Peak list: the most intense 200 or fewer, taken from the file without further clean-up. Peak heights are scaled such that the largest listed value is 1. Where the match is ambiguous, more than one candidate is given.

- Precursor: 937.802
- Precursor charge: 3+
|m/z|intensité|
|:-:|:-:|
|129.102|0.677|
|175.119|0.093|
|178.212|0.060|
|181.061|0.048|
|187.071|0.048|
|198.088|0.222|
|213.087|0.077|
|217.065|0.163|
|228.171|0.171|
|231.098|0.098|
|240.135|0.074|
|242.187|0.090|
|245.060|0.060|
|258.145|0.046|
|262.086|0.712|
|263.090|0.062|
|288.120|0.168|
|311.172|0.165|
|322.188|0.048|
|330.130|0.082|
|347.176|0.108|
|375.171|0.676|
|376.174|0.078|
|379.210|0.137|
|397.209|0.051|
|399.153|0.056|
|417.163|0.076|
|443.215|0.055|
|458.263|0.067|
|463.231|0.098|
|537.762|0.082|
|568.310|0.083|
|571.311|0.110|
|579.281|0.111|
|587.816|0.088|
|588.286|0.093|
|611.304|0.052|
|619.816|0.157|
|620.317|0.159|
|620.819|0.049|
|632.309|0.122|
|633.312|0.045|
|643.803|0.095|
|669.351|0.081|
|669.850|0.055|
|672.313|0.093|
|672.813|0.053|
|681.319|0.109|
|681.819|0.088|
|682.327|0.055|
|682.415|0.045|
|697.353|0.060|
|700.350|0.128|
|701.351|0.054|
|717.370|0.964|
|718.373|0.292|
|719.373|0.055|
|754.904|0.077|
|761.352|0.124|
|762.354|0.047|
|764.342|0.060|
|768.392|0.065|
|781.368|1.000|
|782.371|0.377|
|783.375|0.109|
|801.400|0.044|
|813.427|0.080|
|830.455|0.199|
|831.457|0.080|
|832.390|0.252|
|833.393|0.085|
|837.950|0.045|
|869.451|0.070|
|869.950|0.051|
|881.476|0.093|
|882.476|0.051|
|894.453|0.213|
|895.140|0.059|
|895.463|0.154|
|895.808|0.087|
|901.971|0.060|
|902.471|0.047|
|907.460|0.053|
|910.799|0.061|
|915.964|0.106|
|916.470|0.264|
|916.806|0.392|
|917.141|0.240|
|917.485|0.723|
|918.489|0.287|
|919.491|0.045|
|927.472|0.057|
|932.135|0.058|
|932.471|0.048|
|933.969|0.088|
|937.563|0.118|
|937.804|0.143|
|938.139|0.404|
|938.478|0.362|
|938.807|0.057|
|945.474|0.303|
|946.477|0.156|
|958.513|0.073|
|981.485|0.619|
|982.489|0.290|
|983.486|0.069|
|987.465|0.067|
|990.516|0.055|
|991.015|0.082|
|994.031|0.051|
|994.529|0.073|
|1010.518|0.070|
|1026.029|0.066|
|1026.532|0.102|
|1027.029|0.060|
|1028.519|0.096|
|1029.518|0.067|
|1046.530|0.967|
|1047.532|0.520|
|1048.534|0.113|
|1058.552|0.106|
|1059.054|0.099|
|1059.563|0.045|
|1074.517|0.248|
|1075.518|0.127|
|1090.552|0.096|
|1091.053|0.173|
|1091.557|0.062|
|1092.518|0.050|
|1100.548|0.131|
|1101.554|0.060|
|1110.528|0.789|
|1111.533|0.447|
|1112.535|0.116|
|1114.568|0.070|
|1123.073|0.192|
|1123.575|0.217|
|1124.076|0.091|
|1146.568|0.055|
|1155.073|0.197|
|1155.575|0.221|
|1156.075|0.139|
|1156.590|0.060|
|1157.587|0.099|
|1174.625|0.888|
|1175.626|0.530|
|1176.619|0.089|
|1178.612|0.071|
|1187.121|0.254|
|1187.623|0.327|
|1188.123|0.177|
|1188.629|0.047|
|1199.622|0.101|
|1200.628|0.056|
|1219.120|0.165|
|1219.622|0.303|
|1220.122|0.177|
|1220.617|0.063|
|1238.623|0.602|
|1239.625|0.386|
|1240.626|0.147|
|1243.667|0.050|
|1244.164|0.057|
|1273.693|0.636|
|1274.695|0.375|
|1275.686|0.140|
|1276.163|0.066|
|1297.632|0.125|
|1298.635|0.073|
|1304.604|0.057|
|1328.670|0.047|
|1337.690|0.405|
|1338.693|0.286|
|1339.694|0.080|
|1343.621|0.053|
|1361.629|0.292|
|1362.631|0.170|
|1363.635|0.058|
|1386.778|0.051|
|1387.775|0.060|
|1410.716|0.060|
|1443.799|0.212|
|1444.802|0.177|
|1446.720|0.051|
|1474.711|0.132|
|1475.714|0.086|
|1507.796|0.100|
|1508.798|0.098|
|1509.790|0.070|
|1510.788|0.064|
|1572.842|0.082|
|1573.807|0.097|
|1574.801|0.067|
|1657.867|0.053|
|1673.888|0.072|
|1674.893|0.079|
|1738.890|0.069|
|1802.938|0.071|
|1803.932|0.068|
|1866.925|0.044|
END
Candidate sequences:
1) M(+15.99)NIKEEAIETEGIVKESLPNTM(+15.99)FR (0.99)
Calculated mass: 2810.3830 Da
Intensity explained: 89%
Order not shown by the fragments: M1-N2, P19-M22
Labelled peaks:
175.119  y1
187.071  int EG
198.088  b2-CH4SO
213.087  int ET-H2O
228.171  int VK
231.098  int ET
240.135  int KE-H2O
242.187  int IK
245.060  b2-NH3
258.145  int KE
262.086  b2
263.090  b2 isotope
288.120  int TEG
311.172  b3-CH4SO
322.188  y2
330.130  int EEA
347.176  a3
375.171  b3
376.174  b3 isotope
417.163  int ETEG
443.215  int EEAI
458.263  int KESL
537.762  b9++
568.310  b5-CH4SO
579.281  b10-H2O++
587.816  y10-CH4SO++
588.286  b10++
611.304  y10-NH3++
619.816  y10++
620.317  y5-CH4SO
632.309  b5
633.312  b5 isotope
643.803  b11-H2O++
669.351  y11++
669.850  y11++ isotope
672.313  b12-H2O++
672.813  b12-H2O++ isotope
681.319  b12++
681.819  b12++ isotope
682.327  b12++ 2nd isotope
697.353  b6-CH4SO
717.370  y6-CH4SO
718.373  y6-CH4SO isotope
719.373  y6-CH4SO 2nd isotope
761.352  b6
762.354  b6 isotope
764.342  y6-NH3
768.392  b7-CH4SO
781.368  y6
782.371  y6 isotope
783.375  y6 2nd isotope
830.455  y7-CH4SO
831.457  y7-CH4SO isotope
832.390  b7
833.393  b7 isotope
869.451  y15++
869.950  y15++ isotope
881.476  b8-CH4SO
882.476  b8-CH4SO isotope
894.453  y7
895.463  y7 isotope
901.971  y16-CH4SO++
902.471  y16-CH4SO++ isotope
915.964  b16++
916.470  prec-CH4SO+++
916.806  prec-CH4SO+++ isotope
917.141  prec-CH4SO+++ 2nd isotope
917.485  a8
918.489  a8 isotope
919.491  a8 2nd isotope
927.472  b8-H2O
932.135  prec-NH3+++
932.471  prec-NH3+++ isotope
933.969  y16++
937.804  prec+++
938.139  prec+++ isotope
938.478  prec+++ 2nd isotope
938.807  prec+++ 3rd isotope
945.474  b8
946.477  b8 isotope
958.513  y17-CH4SO++
981.485  y8
982.489  y8 isotope
983.486  y8 2nd isotope
990.516  y17++
991.015  y17++ isotope
994.031  y18-CH4SO++
994.529  y18-CH4SO++ isotope
1010.518  b9-CH4SO
1026.029  y18++
1026.532  y18++ isotope
1027.029  y18++ 2nd isotope
1046.530  a9
1047.532  a9 isotope
1048.534  a9 2nd isotope
1058.552  y19-CH4SO++
1059.054  y19-CH4SO++ isotope
1059.563  y19-CH4SO++ 2nd isotope
1074.517  b9
1075.518  b9 isotope
1090.552  y19++
1091.053  y19++ isotope
1091.557  y19++ 2nd isotope
1092.518  y9-H2O
1110.528  y9
1111.533  y9 isotope
1112.535  y9 2nd isotope
1123.073  y20-CH4SO++
1123.575  y20-CH4SO++ isotope
1124.076  y20-CH4SO++ 2nd isotope
1146.568  y20-NH3++
1155.073  y20++
1155.575  y20++ isotope
1156.075  y20++ 2nd isotope
1156.590  y20++ 3rd isotope
1174.625  y10-CH4SO
1175.626  y10-CH4SO isotope
1176.619  y10-CH4SO 2nd isotope
1187.121  y21-CH4SO++
1187.623  y21-CH4SO++ isotope
1188.123  y21-CH4SO++ 2nd isotope
1188.629  y21-CH4SO++ 3rd isotope
1219.120  y21++
1219.622  y21++ isotope
1220.122  y21++ 2nd isotope
1220.617  y21++ 3rd isotope
1238.623  y10
1239.625  y10 isotope
1240.626  b11-CH4SO
1273.693  y11-CH4SO
1274.695  y11-CH4SO isotope
1275.686  y11-CH4SO 2nd isotope
1297.632  b12-CH4SO
1298.635  b12-CH4SO isotope
1304.604  b11
1337.690  y11
1338.693  y11 isotope
1339.694  y11 2nd isotope
1343.621  b12-H2O
1361.629  b12
1362.631  b12 isotope
1363.635  b12 2nd isotope
1386.778  y12-CH4SO
1387.775  y12-CH4SO isotope
1410.716  b13-CH4SO
1443.799  y13-CH4SO
1444.802  y13-CH4SO isotope
1446.720  a13
1474.711  b13
1475.714  b13 isotope
1507.796  y13
1508.798  y13 isotope
1509.790  b14-CH4SO
1510.788  b14-CH4SO isotope
1572.842  y14-CH4SO
1673.888  y15-CH4SO
1674.893  y15-CH4SO isotope
1802.938  y16-CH4SO
1803.932  y16-CH4SO isotope
1866.925  y16

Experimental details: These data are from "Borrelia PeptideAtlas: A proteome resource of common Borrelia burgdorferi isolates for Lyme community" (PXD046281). Species: Borreliella burgdorferi. Conditions of this sample: run type: fraction series; strain: B31-5A4; extract: total proteome, high pH reversed-phase fractionation; fraction: fraction 14.